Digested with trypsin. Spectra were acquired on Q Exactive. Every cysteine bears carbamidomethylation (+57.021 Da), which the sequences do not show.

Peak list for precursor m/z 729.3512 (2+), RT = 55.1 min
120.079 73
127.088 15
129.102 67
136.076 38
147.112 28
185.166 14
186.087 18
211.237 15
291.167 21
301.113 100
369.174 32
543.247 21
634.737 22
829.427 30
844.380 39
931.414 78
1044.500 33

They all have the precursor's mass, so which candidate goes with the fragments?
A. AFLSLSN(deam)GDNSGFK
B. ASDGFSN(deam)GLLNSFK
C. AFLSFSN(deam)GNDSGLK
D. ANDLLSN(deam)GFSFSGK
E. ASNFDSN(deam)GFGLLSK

(D)
Matches (b and y ions) = 1 for A, 1 for B, 1 for C, 7 for D and 1 for E.

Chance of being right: 90%
Labelled peaks: 147.112: y1 +K; 291.167: y3 +SG; 844.380: y8; 931.414: y9 +S; 1044.500: y10 +L; 186.087: b2 +AN; 301.113: b3 +D; 129.102: y1-18; 120.079: F immonium